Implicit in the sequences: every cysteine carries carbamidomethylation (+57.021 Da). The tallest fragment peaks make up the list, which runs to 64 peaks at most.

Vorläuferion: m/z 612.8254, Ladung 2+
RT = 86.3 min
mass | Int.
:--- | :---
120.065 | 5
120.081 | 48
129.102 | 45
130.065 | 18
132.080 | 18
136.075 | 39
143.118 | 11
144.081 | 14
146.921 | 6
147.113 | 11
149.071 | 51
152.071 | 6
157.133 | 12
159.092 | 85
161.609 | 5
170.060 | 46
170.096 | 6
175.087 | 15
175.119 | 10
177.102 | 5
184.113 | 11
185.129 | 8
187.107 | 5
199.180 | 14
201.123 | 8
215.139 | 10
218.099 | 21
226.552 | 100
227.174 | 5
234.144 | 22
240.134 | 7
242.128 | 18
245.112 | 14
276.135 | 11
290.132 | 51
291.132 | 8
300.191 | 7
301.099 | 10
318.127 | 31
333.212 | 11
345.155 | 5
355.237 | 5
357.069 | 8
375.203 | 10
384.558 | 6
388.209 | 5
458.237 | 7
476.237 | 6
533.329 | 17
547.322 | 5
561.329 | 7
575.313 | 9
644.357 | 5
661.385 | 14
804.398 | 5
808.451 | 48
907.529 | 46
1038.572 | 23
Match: WMVFQSLVSK, very high
Share of listed intensity explained: 45%
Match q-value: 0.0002
Stretches of unproven order: S6-L7
Peak annotations: 120.081 immonium F | 129.102 y1-H2O | 147.113 y1 | 159.092 immonium W | 234.144 y2 | 290.132 a2 | 300.191 int SLV | 318.127 b2 | 333.212 y3 | 375.203 int VFQ | 533.329 y5 | 644.357 y6-NH3 | 661.385 y6 | 808.451 y7 | 907.529 y8 | 1038.572 y9

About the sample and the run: The sample analysed here came from Fervidobacterium pennivorans DSM 9078. Conditions of this sample: strain: DSM 9078; genome: CP003260. Digested with trypsin. Measurements were performed with Orbitrap Exploris 480 as the instrument.